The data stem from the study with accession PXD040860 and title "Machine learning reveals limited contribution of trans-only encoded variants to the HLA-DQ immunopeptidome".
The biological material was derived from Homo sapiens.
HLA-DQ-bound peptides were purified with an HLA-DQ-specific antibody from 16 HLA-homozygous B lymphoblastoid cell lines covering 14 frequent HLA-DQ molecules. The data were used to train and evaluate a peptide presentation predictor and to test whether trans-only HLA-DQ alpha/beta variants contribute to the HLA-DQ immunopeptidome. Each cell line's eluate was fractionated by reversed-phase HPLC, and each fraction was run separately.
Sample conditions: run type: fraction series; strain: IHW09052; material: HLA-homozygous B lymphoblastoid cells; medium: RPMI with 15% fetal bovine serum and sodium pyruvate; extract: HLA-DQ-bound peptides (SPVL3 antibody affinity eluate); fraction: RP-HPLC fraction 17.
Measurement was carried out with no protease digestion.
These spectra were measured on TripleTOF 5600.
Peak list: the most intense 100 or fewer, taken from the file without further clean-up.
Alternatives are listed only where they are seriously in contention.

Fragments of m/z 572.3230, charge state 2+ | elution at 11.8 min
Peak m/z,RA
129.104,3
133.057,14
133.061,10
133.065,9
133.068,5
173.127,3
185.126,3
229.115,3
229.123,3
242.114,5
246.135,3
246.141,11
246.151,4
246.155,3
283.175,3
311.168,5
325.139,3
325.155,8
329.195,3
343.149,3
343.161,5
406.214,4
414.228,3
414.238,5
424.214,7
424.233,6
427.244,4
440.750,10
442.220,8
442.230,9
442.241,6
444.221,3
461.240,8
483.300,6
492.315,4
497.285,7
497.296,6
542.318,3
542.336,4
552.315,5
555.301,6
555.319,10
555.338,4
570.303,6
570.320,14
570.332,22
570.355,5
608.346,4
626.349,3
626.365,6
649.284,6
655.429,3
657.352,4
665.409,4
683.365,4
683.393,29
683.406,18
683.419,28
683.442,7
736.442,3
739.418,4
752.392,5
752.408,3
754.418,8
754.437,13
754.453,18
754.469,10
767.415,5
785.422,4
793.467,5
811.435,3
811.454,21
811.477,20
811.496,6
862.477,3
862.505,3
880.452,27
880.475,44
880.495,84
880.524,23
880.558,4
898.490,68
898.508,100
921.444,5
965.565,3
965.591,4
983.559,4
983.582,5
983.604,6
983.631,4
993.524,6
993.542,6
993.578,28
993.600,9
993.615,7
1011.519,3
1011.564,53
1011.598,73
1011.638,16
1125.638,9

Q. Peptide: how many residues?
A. The peptide has 12 residues.

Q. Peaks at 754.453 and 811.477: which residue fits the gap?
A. Subtraction gives 57.024, which matches the residue mass of glycine (G) (57.021).

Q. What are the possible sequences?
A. {"KPGSTVIAGSIN": 0.99}

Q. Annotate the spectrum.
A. 898.508 is b(10), 880.495 is b(10)-H2O, 1011.598 is b(11), 993.578 is b(11)-H2O, 811.477 is b(9), 683.406 is b(7), 754.453 is b(8), 570.320 is b(6), 246.141 is y(2), 133.061 is y(1), 555.319 is internal PGSTVI, 440.750 is b(10)-H2O(2+), 442.230 is internal PGSTV, 461.240 is y(5), 497.285 is b(11)-H2O(2+), 983.604 is a(11), 343.161 is internal PGST, 242.114 is internal PGS, 793.467 is b(9)-H2O, 552.315 is b(6)-H2O, 542.336 is a(6), 665.409 is b(7)-H2O, 229.115 is y(2)-NH3, 736.442 is b(8)-H2O, 283.175 is b(3), 444.221 is y(5)-NH3

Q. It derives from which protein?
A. Copper-transporting ATPase 1 (ATP7A, Q04656), residues 884 to 895; number of other genes with the same peptide: 1.

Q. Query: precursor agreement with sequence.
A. Error in ppm: +1.7 (calculated m/z 572.3220).

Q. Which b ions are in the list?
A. b3, b6, b7, b8, b9, b10 and b11.

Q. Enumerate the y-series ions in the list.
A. y1, y2 and y5.